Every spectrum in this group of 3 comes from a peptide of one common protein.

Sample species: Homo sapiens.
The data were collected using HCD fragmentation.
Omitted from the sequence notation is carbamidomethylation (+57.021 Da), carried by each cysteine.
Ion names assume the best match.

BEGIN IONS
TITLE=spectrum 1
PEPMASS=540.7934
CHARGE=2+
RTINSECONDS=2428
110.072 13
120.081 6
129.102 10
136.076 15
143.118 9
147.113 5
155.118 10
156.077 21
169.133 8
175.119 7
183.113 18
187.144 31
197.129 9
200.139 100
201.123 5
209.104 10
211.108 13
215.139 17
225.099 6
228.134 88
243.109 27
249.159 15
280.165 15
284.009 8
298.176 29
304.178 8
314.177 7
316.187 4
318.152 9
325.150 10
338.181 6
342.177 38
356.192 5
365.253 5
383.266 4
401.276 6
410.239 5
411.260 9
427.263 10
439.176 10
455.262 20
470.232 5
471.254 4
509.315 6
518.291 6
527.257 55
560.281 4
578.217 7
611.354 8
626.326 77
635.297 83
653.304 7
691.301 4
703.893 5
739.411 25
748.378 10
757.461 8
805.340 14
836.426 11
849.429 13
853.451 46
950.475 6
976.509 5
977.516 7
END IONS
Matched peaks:
m/z 110.072: imm H
m/z 156.077: y1
m/z 183.113: internal-IS-H2O
m/z 200.139: a2
m/z 201.123: internal-IS
m/z 211.108: b2-NH3
m/z 225.099: y2-H2O
m/z 228.134: b2
m/z 243.109: y2
m/z 325.150: b3-NH3
m/z 338.181: y3-H2O
m/z 342.177: b3
m/z 356.192: y3
m/z 427.263: a4
m/z 455.262: b4
m/z 470.232: y4
m/z 527.257: y5
m/z 611.354: b6
m/z 626.326: y6
m/z 739.411: y7
m/z 836.426: y8-NH3
m/z 853.451: y8
ID: NLNIVGNISH (99%)

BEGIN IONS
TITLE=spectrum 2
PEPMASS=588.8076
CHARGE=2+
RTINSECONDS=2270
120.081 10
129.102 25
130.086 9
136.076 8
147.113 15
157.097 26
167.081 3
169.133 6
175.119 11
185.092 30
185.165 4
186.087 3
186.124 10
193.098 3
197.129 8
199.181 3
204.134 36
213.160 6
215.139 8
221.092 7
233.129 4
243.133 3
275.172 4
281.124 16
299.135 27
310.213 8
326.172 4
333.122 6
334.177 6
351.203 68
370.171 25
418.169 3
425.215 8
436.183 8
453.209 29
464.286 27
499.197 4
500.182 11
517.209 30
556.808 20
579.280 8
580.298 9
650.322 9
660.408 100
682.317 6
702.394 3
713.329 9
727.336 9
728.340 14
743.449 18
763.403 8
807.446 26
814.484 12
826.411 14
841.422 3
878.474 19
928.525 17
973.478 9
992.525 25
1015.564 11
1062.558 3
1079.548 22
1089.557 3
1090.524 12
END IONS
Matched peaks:
m/z 120.081: imm F
m/z 129.102: y1-H2O
m/z 130.086: y1-NH3
m/z 147.113: y1
m/z 157.097: a2
m/z 167.081: b2-H2O
m/z 169.133: internal-PV-CO
m/z 185.092: b2
m/z 185.165: internal-VI-CO
m/z 186.087: internal-NA
m/z 186.124: y2-H2O
m/z 197.129: internal-PV
m/z 204.134: y2
m/z 213.160: internal-VI
m/z 281.124: b3-H2O
m/z 299.135: b3
m/z 310.213: internal-PVI
m/z 333.122: internal-NAM[Oxidation]
m/z 334.177: y3-NH3
m/z 351.203: y3
m/z 370.171: b4
m/z 453.209: b5-CH4SO
m/z 464.286: y4
m/z 499.197: b5-H2O
m/z 500.182: b5-NH3
m/z 517.209: b5
m/z 556.808: precursor-CH4SO++
m/z 580.298: precursor-NH3++
m/z 660.408: y6
m/z 713.329: b7
m/z 743.449: y7-CH4SO
m/z 807.446: y7
m/z 814.484: y8-CH4SO
m/z 826.411: b8
m/z 878.474: y8
m/z 928.525: y9-CH4SO
m/z 973.478: b9
m/z 992.525: y9
m/z 1015.564: y10-CH4SO
m/z 1079.548: y10
ID: PSNAM[Oxidation]PVIFGK (99%)

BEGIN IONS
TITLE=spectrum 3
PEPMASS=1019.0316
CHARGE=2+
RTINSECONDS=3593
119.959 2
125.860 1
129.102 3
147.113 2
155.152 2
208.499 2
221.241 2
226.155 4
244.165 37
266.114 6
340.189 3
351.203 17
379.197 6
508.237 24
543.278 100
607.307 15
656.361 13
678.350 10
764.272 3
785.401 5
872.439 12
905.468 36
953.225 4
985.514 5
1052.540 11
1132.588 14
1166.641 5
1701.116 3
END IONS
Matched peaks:
m/z 129.102: y1-H2O
m/z 147.113: y1
m/z 226.155: y2-H2O
m/z 244.165: y2
m/z 266.114: b3
m/z 340.189: internal-PLE
m/z 351.203: a4
m/z 379.197: b4
m/z 508.237: b5
m/z 543.278: y5
m/z 607.307: b6
m/z 656.361: y6
m/z 678.350: b7
m/z 785.401: y7
m/z 872.439: y8
m/z 905.468: b9
m/z 985.514: y9
m/z 1052.540: b10
m/z 1132.588: y10
ID: [Gln->pyro-Glu]-QGPLEVAQVFLSEIPSDPK (99%)

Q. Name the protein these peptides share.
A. Dedicator of cytokinesis protein 7 (DOCK7, Q96N67).